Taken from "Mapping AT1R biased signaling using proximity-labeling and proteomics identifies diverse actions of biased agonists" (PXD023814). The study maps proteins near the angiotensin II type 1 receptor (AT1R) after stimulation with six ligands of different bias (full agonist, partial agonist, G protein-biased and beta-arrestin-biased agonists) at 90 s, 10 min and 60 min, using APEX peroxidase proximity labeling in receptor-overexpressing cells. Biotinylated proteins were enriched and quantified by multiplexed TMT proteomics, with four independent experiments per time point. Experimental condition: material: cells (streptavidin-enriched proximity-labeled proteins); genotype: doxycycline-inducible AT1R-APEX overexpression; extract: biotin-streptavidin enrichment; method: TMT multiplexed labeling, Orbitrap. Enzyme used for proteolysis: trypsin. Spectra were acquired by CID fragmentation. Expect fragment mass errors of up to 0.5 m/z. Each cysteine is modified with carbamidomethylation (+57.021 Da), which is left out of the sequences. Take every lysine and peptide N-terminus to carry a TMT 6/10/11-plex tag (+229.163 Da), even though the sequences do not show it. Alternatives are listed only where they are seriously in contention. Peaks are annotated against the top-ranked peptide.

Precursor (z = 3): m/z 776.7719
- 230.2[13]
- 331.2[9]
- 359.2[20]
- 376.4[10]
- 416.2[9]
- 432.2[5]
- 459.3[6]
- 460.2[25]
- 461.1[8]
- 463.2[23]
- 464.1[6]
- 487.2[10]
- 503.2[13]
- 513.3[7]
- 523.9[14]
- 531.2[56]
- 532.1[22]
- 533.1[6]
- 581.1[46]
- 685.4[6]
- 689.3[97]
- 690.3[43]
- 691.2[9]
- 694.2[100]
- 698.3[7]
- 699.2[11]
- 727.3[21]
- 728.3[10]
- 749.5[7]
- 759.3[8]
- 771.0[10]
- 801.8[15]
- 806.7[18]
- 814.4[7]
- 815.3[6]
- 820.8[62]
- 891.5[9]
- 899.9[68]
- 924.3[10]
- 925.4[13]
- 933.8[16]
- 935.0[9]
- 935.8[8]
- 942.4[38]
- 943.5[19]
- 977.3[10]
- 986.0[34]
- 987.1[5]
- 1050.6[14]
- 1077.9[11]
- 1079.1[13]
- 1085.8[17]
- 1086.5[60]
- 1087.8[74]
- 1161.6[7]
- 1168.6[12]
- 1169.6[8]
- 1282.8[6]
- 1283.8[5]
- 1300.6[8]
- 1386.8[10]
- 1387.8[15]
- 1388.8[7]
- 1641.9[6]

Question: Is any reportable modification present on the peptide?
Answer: No reportable modification.

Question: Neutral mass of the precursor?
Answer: From (m/z − 1.00728) × 3 we get 2327.294 Da.

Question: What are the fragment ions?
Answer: a1 at 331.2, b1 at 359.2, y1 at 376.4, a2 at 432.2, b2 at 460.2, b2 isotope at 461.1, y2 at 463.2, y2 isotope at 464.1, a3 at 503.2, b3-H2O at 513.3, y5(2+) at 523.9, b3 at 531.2, b3 isotope at 532.1, y6(2+) at 581.1, y4 at 689.3, y4 isotope at 690.3, y8(2+) at 694.2, b5 at 727.3, b5 isotope at 728.3, precursor-H2O(3+) at 771.0, y10(2+) at 801.8, b6 at 814.4, b11(2+) at 820.8, y12(2+) at 899.9, b13(2+) at 933.8, b7 at 942.4, b7 isotope at 943.5, y14(2+) at 986.0, b9 at 1168.6, b9 isotope at 1169.6, b10 at 1282.8, b10 isotope at 1283.8, y8 at 1386.8

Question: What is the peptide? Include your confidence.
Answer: ETAPVSQPENKPESK (prob. 99%)

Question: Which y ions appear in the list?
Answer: y1, y2, y4, y5, y6, y8, y10, y12 and y14.

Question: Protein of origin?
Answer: BAG family molecular chaperone regulator 3 (BAG3, O95817), residues 310 to 324.

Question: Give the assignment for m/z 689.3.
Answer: You are looking at y4 at m/z 689.3, which corresponds to the last 4 residues (PESK), charge 1+.